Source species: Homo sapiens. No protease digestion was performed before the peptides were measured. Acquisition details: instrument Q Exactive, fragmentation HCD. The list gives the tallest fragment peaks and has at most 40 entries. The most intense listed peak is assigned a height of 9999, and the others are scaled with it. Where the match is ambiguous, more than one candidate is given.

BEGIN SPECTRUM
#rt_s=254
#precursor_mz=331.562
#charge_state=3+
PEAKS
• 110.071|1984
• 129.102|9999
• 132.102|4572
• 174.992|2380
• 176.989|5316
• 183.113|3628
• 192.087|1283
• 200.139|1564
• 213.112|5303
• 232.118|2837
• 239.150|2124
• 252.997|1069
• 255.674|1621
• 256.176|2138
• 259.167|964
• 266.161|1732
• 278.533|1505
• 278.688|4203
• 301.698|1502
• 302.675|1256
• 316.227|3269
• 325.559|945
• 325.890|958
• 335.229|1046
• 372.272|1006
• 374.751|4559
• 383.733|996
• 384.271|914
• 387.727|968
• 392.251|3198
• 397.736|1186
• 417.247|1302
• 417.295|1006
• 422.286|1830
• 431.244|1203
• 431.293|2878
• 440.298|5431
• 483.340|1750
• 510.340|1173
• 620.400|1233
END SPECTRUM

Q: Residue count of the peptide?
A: The peptide has 8 residues.

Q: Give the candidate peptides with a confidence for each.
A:
1. VRVKHKLL [99%]

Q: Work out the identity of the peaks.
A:
  132.102 y1
  374.751 b6^2
  431.293 b7^2
  256.176 b2
  239.150 b2-NH3
  110.071 imm(H)
  422.286 b7-H2O^2
  483.340 b4
  255.674 y4^2
  301.698 b5-H2O^2
  620.400 b5
  510.340 y4
  325.890 precursor-NH3^3
  325.559 precursor-H2O^3
  384.271 internal RVK

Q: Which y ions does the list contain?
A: y1 and y4.

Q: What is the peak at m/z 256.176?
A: The annotation at m/z 256.176 is b2, which stands for the first 2 residues (VR), charge 1+.

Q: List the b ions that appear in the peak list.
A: b2, b4, b5, b6 and b7.